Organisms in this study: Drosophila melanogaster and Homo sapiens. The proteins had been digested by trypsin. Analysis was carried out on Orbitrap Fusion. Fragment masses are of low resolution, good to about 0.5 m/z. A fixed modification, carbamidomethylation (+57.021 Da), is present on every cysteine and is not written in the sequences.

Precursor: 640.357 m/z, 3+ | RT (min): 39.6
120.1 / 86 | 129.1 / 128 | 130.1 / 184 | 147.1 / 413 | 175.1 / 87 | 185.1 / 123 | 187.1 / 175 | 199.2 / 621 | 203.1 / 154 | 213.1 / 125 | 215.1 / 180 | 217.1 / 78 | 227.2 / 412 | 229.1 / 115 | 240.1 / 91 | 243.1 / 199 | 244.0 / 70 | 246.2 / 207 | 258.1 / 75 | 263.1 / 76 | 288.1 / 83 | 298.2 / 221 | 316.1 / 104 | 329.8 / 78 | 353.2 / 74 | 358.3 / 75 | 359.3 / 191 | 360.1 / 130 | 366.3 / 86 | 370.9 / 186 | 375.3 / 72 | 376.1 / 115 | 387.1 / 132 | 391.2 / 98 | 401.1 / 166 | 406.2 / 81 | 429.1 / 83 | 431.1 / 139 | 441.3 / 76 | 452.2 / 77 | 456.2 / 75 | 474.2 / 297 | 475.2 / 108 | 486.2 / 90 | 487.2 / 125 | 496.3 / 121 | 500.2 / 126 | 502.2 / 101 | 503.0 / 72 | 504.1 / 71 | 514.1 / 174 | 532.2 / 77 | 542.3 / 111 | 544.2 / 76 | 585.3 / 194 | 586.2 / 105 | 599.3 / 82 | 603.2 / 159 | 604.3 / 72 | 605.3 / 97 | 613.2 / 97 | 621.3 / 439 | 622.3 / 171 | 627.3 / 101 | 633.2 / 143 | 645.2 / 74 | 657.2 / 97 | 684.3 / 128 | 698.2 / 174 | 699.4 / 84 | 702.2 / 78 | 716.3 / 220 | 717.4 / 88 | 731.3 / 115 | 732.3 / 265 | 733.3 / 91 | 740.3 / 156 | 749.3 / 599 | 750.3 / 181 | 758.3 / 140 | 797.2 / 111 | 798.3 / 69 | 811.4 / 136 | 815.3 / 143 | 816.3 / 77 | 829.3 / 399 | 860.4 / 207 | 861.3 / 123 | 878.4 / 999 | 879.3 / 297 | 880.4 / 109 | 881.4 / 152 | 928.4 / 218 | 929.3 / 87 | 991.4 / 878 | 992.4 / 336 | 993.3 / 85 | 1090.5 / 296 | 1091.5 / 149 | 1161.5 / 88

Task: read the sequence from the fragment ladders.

The precursor, m/z 640.357 with charge state 3+, has neutral mass 1918.049 Da.

y series, C-terminal residue first, counted from water plus a proton (19.018):
y1 147.1: +128.1 = K/Q
y2 246.2: +99.1 = V
y3 359.3: +113.1 = L/I
y4 474.2: +114.9 = D
y5 621.3: +147.1 = F
y6 749.3: +128.0 = K/Q
y7 878.4: +129.1 = E
y8 991.4: +113.0 = L/I
y9 1090.5: +99.1 = V
y10 1161.5: +71.0 = A
How far from the last y ion to MH+? 757.6 = a gap, left open

Beginning at a proton (1.007), read the b ions from the N-terminus:
b2 227.2: +226.2 = possibly E + P, or L/I + L/I
b3 298.2: +71.0 = A
b4 429.1: +130.9 = M
b5 542.3: +113.2 = L/I
b6 657.2: +114.9 = D
b7 758.3: +101.1 = T
b8 829.3: +71.0 = A
b9 928.4: +99.1 = V

These steps get as far as {226.2}AMLDTAVLE(K/Q)FDLV(K/Q), leaving the gaps open. L is written for L/I.

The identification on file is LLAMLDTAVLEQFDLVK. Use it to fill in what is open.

Gap 226.2 -> LL (226.168)
Total: 1918.049 Da calculated, 1918.049 Da from the precursor.

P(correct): 99%
Assigned peaks: 120.1 is immonium F | 129.1 is y1-H2O | 130.1 is y1-NH3 | 147.1 is y1 | 199.2 is a2 | 227.2 is b2 | 229.1 is y2-NH3 | 246.2 is y2 | 298.2 is b3 | 359.3 is y3 | 375.3 is y6^2 | 401.1 is a4 | 429.1 is b4 | 474.2 is y4 | 475.2 is y4 M+1 | 496.3 is y8^2 | 542.3 is b5 | 621.3 is y5 | 622.3 is y5 M+1 | 657.2 is b6 | 731.3 is y6-H2O | 749.3 is y6 | 750.3 is y6 M+1 | 758.3 is b7 | 811.4 is y14^2 or b8-H2O | 829.3 is b8 | 878.4 is y7 | 879.3 is y7 M+1 | 928.4 is b9 | 929.3 is b9 M+1 | 991.4 is y8 | 992.4 is y8 M+1 | 1090.5 is y9 | 1091.5 is y9 M+1 | 1161.5 is y10